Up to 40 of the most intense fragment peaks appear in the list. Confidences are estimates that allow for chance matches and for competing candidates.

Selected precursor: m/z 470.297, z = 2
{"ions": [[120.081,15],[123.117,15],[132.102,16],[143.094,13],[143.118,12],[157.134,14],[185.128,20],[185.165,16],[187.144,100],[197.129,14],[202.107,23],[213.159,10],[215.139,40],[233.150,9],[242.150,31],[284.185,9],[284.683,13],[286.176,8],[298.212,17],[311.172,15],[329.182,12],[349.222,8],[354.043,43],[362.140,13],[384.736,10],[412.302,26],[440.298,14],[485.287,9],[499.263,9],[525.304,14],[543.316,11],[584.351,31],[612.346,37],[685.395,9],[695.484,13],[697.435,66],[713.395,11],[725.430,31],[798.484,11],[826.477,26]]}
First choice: LAIVPVNTL
Reliability: 0.99
Formula: C44H78N10O12; Theoretical neutral mass: 938.5801 Da; Backbone bonds with an ion: 5 of 8
Fragment annotation: 132.102 is y_1, 157.134 is a_2, 185.128 is b_2, 215.139 is y_2-H2O, 233.150 is y_2, 298.212 is b_3, 329.182 is y_3-H2O, 525.304 is y_5-H2O, 543.316 is y_5

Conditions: The analysed material came from Homo sapiens. Experimental condition: extract: HLA-I bound peptides (immunoprecipitation). The analysis was done without digesting the sample with a protease. Instrument used: Orbitrap Fusion Lumos. Fragmentation used: HCD.